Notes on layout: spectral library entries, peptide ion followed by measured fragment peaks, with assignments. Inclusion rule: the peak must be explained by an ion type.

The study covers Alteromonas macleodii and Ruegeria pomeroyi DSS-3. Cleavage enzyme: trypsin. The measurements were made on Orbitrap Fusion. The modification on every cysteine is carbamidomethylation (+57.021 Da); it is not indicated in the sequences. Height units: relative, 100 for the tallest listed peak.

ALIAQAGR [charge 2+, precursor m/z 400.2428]
157.133 61 a(2)
158.092 5 y(1)-NH3
172.108 2 AQ-CO internal
175.119 10 y(1)
185.128 39 b(2)
199.180 5 LI-CO internal
200.103 7 AQ internal
215.114 3 y(2)-NH3
227.175 2 LI internal
232.140 4 y(2)
271.140 4 AQA internal
286.151 7 y(3)-NH3
298.212 6 b(3)
303.177 14 y(3)
308.183 1 y(6)++
313.187 4 IAQ internal
384.225 2 IAQA internal
413.224 4 y(4)-H2O
414.209 6 y(4)-NH3
431.236 30 y(4)
485.247 4 y(5)-NH3
502.273 100 y(5)
598.332 3 y(6)-NH3
615.357 78 y(6)
728.441 2 y(7)
Confidence: 99%

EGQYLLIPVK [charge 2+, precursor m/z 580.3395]
169.060 12 b(2)-H2O
169.133 12 PV-CO internal
186.087 15 GQ internal
197.128 12 PV internal
199.180 3 LL-CO internal
211.144 3 IP internal
227.175 4 LL internal
246.181 7 y(2)
249.159 5 YL-CO internal
277.154 9 YL internal
297.119 50 b(3)-H2O
315.129 9 b(3)
325.223 4 y(3)-H2O
343.233 100 y(3)
349.150 2 GQY internal
390.238 8 YLL internal
456.317 18 y(4)
460.182 20 b(4)-H2O
569.401 16 y(5)
573.265 8 b(5)-H2O
591.276 2 b(5)
682.484 16 y(6)
845.548 13 y(7)
Confidence: 99%